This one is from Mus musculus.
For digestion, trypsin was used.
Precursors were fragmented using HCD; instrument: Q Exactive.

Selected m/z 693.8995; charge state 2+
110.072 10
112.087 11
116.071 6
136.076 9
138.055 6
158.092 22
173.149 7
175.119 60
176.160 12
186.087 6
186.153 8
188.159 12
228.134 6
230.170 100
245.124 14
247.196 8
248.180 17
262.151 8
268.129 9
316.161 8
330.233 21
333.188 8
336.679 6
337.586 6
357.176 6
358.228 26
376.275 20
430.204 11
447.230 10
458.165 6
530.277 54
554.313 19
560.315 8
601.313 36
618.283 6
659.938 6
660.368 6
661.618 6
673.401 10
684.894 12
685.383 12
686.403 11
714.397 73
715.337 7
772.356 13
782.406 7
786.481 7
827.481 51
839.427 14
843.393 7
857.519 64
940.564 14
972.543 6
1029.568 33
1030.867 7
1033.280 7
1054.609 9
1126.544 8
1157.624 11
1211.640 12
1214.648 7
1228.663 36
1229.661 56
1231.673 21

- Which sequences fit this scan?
  (+229.16)-QGDAIIINASR
Estimated confidence: high

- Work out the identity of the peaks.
  whole tag: 230.170
b5: 714.397
y8: 857.519
y1: 175.119
b3: 530.277
b6: 827.481
b4: 601.313
y10: 1029.568
b1: 358.228
y1-NH3: 158.092
a1: 330.233
y2-NH3: 245.124
b7: 940.564
prec-H2O(2+): 684.894
prec-NH3(2+): 685.383
a5: 686.403
y4-NH3: 430.204
R-NH3 immonium: 112.087
y6: 673.401
y4: 447.230
b8: 1054.609
y3: 333.188
y3-NH3: 316.161
y2: 262.151
y5: 560.315
y7: 786.481
GDAI internal: 357.176
IN internal: 228.134
y9: 972.543
NA internal: 186.087

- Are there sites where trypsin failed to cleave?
  Count: 0.

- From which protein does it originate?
  Probable imidazolonepropionase (Amdhd1, Q9DBA8), residues 388 to 398.